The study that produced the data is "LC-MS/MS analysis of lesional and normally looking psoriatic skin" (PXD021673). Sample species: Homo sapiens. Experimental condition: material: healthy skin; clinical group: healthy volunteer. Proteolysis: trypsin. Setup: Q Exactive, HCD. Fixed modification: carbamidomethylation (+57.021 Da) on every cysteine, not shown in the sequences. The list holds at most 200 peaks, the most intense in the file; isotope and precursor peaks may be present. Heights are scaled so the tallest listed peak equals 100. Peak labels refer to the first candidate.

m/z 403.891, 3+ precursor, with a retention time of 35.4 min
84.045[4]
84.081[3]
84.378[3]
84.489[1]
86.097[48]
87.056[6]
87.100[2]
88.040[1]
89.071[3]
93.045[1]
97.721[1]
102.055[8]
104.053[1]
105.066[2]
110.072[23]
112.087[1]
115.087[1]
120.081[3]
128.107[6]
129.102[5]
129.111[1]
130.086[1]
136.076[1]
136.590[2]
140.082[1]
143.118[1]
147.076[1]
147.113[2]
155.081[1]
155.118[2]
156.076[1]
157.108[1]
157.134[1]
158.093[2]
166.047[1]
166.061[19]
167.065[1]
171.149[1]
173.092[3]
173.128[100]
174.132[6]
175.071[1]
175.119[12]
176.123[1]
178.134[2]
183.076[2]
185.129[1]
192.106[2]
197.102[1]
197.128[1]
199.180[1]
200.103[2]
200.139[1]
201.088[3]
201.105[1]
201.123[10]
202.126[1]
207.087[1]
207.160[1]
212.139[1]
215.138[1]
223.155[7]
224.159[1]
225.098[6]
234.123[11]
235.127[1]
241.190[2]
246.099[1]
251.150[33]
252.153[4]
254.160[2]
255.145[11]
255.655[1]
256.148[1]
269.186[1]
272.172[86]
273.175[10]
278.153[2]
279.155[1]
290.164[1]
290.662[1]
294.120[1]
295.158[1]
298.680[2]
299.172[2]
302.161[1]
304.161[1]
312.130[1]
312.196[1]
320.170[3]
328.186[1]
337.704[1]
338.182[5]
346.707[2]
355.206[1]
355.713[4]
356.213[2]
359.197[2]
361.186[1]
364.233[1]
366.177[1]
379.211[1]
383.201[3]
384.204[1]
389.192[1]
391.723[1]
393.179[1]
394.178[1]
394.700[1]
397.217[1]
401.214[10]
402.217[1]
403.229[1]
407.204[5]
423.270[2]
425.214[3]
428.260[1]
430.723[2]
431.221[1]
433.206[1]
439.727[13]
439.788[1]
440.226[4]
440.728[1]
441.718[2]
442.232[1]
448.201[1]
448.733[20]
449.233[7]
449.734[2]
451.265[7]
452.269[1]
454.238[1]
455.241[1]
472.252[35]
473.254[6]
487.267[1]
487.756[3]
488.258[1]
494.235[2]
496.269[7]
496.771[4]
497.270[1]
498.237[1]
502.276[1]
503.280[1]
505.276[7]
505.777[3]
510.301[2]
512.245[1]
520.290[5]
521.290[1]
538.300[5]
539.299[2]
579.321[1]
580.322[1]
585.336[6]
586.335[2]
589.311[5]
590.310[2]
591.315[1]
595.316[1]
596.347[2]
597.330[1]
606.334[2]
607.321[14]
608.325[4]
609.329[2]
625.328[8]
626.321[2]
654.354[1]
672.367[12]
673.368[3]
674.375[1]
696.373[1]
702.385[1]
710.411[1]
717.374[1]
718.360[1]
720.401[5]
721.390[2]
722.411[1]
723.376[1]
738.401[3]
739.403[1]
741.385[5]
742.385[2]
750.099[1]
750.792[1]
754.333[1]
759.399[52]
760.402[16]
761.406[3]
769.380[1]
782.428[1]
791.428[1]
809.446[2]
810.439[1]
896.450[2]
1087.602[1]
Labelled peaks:
| m/z | ion |
|---|---|
| 175.119 | y1 +R |
| 272.172 | y2 +P |
| 136.590 | y2^2+ |
| 401.214 | y3 +E |
| 472.252 | y4 +A |
| 585.336 | y5 +L |
| 672.367 | y6 +S |
| 759.399 | y7 +S |
| 896.450 | y8 +H |
| 448.733 | y8^2+ |
| 505.276 | y9^2+ +I |
| 201.123 | b2 +SI |
| 451.265 | b4 +IH |
| 538.300 | b5 +S |
| 625.328 | b6 +S |
| 809.446 | b8 +LA |
| 157.108 | y1-H2O |
| 158.093 | y1-NH3 |
| 254.160 | y2-H2O |
| 255.145 | y2-NH3 |
| 383.201 | y3-H2O |
| 192.106 | y3-H2O^2+ |
| 454.238 | y4-H2O |
| 654.354 | y6-H2O |
| 741.385 | y7-H2O |
| 439.727 | y8-H2O^2+ |
| 496.269 | y9-H2O^2+ |
| 520.290 | b5-H2O |
| 607.321 | b6-H2O |
| 304.161 | b6-H2O^2+ |
| 720.401 | b7-H2O |
| 173.128 | a2 |
| 423.270 | a4 |
| 510.301 | a5 |
| 147.076 | internal-SS-CO |
| 157.134 | internal-LA-CO |
| 173.092 | internal-AE-CO |
| 175.071 | internal-SS |
| 183.076 | internal-AE-H2O |
| 185.129 | internal-LA |
| 197.102 | internal-HS-CO |
| 201.088 | internal-AE |
| 207.087 | internal-HS-H2O |
| 223.155 | internal-IH-CO |
| 225.098 | internal-HS |
| 251.150 | internal-IH |
| 294.120 | internal-HSS-H2O |
| 312.130 | internal-HSS |
| 320.170 | internal-IHS-H2O |
| 338.182 | internal-IHS |
| 364.233 | internal-IIH |
| 425.214 | internal-IHSS |
| 84.045 | imm(E-H2O) |
| 86.097 | imm(L/I) |
| 102.055 | imm(E) |
| 110.072 | imm(H) |
| 112.087 | imm(R-NH3) |
| 87.100 | imm(L/I) isotope |
| 174.132 | a2 isotope |
| 176.123 | y1 isotope |
| 202.126 | b2 isotope |
| 224.159 | internal-IH-CO isotope |
| 252.153 | internal-IH isotope |
| 256.148 | y2-NH3 isotope |
| 273.175 | y2 isotope |
| 384.204 | y3-H2O isotope |
| 402.217 | y3 isotope |
| 440.226 | y8-H2O^2+ isotope |
| 440.728 | y8-H2O^2+ 2nd isotope |
| 449.233 | y8^2+ isotope |
| 449.734 | y8^2+ 2nd isotope |
| 452.269 | b4 isotope |
| 473.254 | y4 isotope |
| 496.771 | y9-H2O^2+ isotope |
| 497.270 | y9-H2O^2+ 2nd isotope |
| 505.777 | y9^2+ isotope |
| 521.290 | b5-H2O isotope |
| 539.299 | b5 isotope |
| 586.335 | y5 isotope |
| 608.325 | b6-H2O isotope |
| 609.329 | b6-H2O 2nd isotope |
| 673.368 | y6 isotope |
| 674.375 | y6 2nd isotope |
| 742.385 | y7-H2O isotope |
| 760.402 | y7 isotope |
| 761.406 | y7 2nd isotope |
Sequence: SIIHSSLAEPR
Probability: 99%
Modified residues: none
Formula: C52H88N16O17
Theoretical neutral mass: 1208.6513 Da
Matched intensity: 79%
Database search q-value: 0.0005
Protein match: Fatty acid synthase (FASN, P49327)
Protein positions: 2495-2505
Organism: Homo sapiens
Observed mass: 1208.651 Da